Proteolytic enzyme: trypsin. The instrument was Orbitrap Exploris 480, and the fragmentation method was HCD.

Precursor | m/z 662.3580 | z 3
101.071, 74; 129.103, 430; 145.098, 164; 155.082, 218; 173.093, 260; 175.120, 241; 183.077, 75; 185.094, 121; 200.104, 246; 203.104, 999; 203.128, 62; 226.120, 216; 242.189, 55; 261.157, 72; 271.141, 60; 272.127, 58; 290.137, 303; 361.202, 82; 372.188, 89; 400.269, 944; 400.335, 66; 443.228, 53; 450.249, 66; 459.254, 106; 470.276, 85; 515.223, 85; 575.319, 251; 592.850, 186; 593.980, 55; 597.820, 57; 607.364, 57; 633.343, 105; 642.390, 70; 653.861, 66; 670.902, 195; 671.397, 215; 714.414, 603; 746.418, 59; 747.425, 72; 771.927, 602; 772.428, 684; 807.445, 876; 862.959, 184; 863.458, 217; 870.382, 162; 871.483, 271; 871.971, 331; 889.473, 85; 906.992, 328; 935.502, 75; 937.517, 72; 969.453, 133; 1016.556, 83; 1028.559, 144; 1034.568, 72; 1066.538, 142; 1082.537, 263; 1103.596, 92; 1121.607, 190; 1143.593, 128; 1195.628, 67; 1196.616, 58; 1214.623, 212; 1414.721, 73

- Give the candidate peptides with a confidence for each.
  1) ATAQADSGVGPLFRVDPKR (99%)

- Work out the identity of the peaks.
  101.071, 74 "immonium Q"; 129.103, 430 "unknown"; 145.098, 164 "a2"; 155.082, 218 "b2-H2O"; 173.093, 260 "b2"; 175.120, 241 "y1"; 183.077, 75 "unknown"; 185.094, 121 "unknown"; 200.104, 246 "int. AQ"; 203.104, 999 "unknown"; 203.128, 62 "unknown"; 226.120, 216 "b3-H2O"; 242.189, 55 "unknown"; 261.157, 72 "unknown"; 271.141, 60 "int. AQA"; 272.127, 58 "unknown"; 290.137, 303 "unknown"; 361.202, 82 "unknown"; 372.188, 89 "b4"; 400.269, 944 "y3"; 400.335, 66 "unknown"; 443.228, 53 "b5"; 450.249, 66 "unknown"; 459.254, 106 "unknown"; 470.276, 85 "unknown"; 515.223, 85 "unknown"; 575.319, 251 "unknown"; 592.850, 186 "y10 2+"; 593.980, 55 "unknown"; 597.820, 57 "unknown"; 607.364, 57 "unknown"; 633.343, 105 "unknown"; 642.390, 70 "y11 2+"; 653.861, 66 "unknown"; 670.902, 195 "y12 2+"; 671.397, 215 "unknown"; 714.414, 603 "y13 2+"; 746.418, 59 "unknown"; 747.425, 72 "unknown"; 771.927, 602 "y14 2+"; 772.428, 684 "y14 2+ isotope"; 807.445, 876 "y15 2+"; 862.959, 184 "y16-NH3 2+"; 863.458, 217 "y16-NH3 2+ isotope"; 870.382, 162 "unknown"; 871.483, 271 "y16 2+"; 871.971, 331 "unknown"; 889.473, 85 "unknown"; 906.992, 328 "y17 2+"; 935.502, 75 "unknown"; 937.517, 72 "unknown"; 969.453, 133 "unknown"; 1016.556, 83 "unknown"; 1028.559, 144 "unknown"; 1034.568, 72 "unknown"; 1066.538, 142 "unknown"; 1082.537, 263 "unknown"; 1103.596, 92 "unknown"; 1121.607, 190 "unknown"; 1143.593, 128 "unknown"; 1195.628, 67 "unknown"; 1196.616, 58 "unknown"; 1214.623, 212 "unknown"; 1414.721, 73 "unknown"

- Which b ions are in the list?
  b2, b4 and b5.

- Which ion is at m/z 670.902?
  It is y12 2+ at m/z 670.902: the last 12 residues (GVGPLFRVDPKR), charge 2+.

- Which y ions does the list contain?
  y1, y3, y10, y11, y12, y13, y14, y15, y16 and y17.